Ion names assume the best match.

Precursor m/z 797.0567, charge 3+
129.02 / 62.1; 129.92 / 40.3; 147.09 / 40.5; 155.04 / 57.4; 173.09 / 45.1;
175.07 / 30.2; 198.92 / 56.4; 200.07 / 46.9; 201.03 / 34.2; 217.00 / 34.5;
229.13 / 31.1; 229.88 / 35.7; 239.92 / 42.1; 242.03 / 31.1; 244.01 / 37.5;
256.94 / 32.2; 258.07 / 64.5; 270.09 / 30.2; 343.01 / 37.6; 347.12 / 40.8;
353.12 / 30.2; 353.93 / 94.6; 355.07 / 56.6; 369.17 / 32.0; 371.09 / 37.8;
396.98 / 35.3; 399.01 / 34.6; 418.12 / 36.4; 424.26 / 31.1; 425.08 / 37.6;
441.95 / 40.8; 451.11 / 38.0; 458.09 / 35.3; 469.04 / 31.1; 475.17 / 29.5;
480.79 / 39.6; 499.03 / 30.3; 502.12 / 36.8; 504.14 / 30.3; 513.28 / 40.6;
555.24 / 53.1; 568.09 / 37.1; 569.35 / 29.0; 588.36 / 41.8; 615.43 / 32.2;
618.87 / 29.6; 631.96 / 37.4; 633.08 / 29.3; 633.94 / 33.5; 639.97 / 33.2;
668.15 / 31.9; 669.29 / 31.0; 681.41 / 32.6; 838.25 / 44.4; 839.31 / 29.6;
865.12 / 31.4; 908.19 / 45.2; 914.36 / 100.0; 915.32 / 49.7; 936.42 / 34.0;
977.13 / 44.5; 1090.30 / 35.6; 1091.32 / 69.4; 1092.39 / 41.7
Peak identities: 914.36 [y8], 915.32 [y8+i], 588.36 [y5], 347.12 [y3], 147.09 [y1], 475.17 [y4], 569.35 [b6-NH3]
Peptide candidates: {"QAEGLSEDGAAM(+15.99)AVEPTQIQLSK": "90%"}
Molecular formula: C99H165N27O39S
Calculated monoisotopic mass: 2388.1479 Da
Mass error: +0.2 ppm
Intensity explained: 13%
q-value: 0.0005
Source protein: Dystrophin (DMD, P11532)
Protein positions: 1932-1954
Observed mass: 2388.148 Da
Residues whose order the peaks leave open: Q1-E15, P16-Q18, L21-S22

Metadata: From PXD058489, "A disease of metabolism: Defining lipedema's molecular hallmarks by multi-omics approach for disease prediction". Species of origin: Homo sapiens. The proteins underwent trypsin digestion. The instrument used was Orbitrap Fusion Lumos. Fragment tolerance: 0.5 m/z.